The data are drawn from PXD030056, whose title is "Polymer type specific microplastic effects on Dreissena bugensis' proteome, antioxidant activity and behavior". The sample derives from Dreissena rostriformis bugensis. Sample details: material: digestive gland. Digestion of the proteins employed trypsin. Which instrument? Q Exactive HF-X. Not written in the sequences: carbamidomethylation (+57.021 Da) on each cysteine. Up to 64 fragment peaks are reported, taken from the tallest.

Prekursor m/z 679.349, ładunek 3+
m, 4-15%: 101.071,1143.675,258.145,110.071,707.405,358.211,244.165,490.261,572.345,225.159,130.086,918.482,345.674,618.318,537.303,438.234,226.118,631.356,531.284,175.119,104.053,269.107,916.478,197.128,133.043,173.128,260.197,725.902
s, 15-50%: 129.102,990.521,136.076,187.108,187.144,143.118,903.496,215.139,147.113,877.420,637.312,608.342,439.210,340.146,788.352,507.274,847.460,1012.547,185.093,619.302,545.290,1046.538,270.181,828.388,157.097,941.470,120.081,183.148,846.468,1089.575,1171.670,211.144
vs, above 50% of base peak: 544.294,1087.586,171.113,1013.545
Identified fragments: 101.07 (immonium Q); 104.05 (immonium M); 110.07 (immonium H); 129.10 (y1-18); 130.09 (y1-17); 147.11 (y1); 258.15 (y2-17); 269.11 (b2); 340.15 (b3); 439.21 (b4); 490.26 (y4); 608.34 (internal PTPLAQ); 618.32 (y5); 619.30 (b6-18); 637.31 (b6); 847.46 (b8); 877.42 (y7); 918.48 (b9); 990.52 (y8); 1046.54 (b10)
Rank 1: MHAVPTPLAQIMQQSQQK
Conf.: high, 99%
Runners-up: none close
Share of listed intensity explained: 29%
Bond coverage: 11 of 17
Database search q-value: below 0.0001
Observed mass: 2035.025 Da
Stretches of unproven order: M1-H2, P5-T6, P7-L8, M12-Q13, S15-Q17